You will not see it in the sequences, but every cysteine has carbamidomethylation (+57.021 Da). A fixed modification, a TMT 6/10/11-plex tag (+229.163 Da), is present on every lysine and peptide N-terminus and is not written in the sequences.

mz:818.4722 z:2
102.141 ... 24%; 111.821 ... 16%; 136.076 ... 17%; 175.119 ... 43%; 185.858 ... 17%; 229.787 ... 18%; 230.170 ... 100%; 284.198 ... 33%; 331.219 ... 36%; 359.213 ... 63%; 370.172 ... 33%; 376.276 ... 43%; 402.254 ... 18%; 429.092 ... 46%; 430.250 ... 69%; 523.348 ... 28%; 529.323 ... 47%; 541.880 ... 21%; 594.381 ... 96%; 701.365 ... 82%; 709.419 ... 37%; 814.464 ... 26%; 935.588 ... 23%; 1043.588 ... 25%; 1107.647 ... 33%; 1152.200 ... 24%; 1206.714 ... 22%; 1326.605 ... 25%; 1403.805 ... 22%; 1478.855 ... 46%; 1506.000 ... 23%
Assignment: EAVGDLLDAFK (99%)
PTMs: only the fixed ones | Formula: C69[13C]8H124N14[15N]2O22 | Monoisotopic mass: 1634.9285 Da | Error: +0.8 ppm | Intensity explained: 63% | Bonds covered: 9 of 10 | Observed mass: 1634.930 Da | Order not shown by the fragments: G4-D5
Matched peaks: 230.17 [tag ion]; 331.22 [a1]; 359.21 [b1]; 376.28 [y1]; 402.25 [a2]; 430.25 [b2]; 523.35 [y2]; 529.32 [b3]; 594.38 [y3]; 701.37 [b5]; 709.42 [y4]; 814.46 [b6]; 935.59 [y6]; 1107.65 [y8]; 1206.71 [y9]

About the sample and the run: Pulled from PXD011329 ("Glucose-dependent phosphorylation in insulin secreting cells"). The specimen is from Rattus norvegicus. The sample: strain: INS-1E; material: cell lysate; medium: Krebs-Ringer bicarbonate HEPES buffer; multiplexed conditions: high glucose 16.7 mM and low glucose 2.5 mM at 5, 30 and 60 min. The proteins were cleaved with trypsin. Spectra from LTQ Orbitrap Elite.